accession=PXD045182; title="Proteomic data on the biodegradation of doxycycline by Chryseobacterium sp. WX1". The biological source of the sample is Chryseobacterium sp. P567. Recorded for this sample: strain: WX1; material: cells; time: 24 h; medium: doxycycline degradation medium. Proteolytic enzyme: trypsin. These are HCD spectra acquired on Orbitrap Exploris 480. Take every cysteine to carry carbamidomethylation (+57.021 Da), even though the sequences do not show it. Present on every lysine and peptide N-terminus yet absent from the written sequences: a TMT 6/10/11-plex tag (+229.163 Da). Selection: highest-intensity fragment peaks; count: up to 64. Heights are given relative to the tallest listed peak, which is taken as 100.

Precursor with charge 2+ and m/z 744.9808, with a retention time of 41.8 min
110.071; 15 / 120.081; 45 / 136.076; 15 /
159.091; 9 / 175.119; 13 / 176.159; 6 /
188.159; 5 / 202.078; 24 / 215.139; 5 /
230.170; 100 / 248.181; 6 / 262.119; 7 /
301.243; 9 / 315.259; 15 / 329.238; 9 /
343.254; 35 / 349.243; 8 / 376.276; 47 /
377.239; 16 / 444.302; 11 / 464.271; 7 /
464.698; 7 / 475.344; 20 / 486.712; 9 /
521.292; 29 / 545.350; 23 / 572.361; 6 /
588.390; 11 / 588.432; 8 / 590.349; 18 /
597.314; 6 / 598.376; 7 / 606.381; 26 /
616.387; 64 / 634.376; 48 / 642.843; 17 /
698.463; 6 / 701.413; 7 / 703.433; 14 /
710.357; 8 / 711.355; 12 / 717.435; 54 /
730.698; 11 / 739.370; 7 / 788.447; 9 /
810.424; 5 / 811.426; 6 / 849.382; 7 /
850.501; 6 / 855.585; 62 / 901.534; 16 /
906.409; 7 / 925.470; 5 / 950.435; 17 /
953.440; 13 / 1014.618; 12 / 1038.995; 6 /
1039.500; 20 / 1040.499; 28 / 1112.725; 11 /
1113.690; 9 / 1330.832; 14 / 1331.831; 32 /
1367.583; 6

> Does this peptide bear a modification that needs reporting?
No modifications to list.

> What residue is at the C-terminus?
The residue is lysine (K).

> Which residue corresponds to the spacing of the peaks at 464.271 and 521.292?
The separation is 57.021, consistent with glycine (G) at residue mass 57.021.

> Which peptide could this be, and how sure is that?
{"FSGLPGLIVK": "99%"}

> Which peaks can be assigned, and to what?
230.170 -> cleaved tag, 855.585 -> y6, 634.376 -> b4, 376.276 -> y1, 120.081 -> F immonium, 521.292 -> b3, 606.381 -> a4, 475.344 -> y2, 377.239 -> b1, 901.534 -> b7, 1014.618 -> b8, 1112.725 -> y9, 1113.690 -> b9, 788.447 -> b6, 349.243 -> a1, 588.432 -> y3, 464.271 -> b2

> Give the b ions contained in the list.
b1, b2, b3, b4, b6, b7, b8 and b9.

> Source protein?
GLPGLI family protein (EU348_04625, A0A411DJD1, Chryseobacterium indologenes), residues 180 to 189 (other genes whose proteins hold it: 3).